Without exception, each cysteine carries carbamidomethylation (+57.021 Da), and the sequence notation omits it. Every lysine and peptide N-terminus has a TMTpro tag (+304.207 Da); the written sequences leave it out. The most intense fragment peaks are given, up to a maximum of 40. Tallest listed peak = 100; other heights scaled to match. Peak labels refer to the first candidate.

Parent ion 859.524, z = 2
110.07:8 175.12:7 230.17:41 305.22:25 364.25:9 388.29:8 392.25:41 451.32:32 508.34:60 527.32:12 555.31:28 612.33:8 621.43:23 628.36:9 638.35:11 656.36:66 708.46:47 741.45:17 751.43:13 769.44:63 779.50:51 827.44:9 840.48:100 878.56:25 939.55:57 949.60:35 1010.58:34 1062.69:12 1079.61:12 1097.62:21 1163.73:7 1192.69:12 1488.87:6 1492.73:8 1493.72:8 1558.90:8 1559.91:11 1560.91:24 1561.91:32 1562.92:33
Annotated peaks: {"tag ion": 305.22, "a1": 364.25, "b1": 392.25, "y1": 451.32, "y2": 508.34, "a2": 527.32, "b2": 555.31, "y3": 621.43, "a3": 628.36, "b3-H2O": 638.35, "b3": 656.36, "y4": 708.46, "a4": 741.45, "b4-H2O": 751.43, "b4": 769.44, "y5": 779.50, "b5": 840.48, "y6": 878.56, "b6": 939.55, "y7": 949.60, "b7": 1010.58, "y8": 1062.69, "b8-H2O": 1079.61, "b8": 1097.62, "y9": 1163.73, "b9-H2O": 1192.69}
Proposed peptide: SYTIAVASLGK
Assignment confidence: 0.99
PTMs: only the fixed ones
Monoisotopic mass: 1717.0271 Da
Intensity explained: 80%
Bonds covered: 10 of 10

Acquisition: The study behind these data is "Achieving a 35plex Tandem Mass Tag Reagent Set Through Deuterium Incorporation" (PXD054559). organism=Homo sapiens. Sample conditions: material: cells. Digest: trypsin. Fragmentation was carried out by HCD.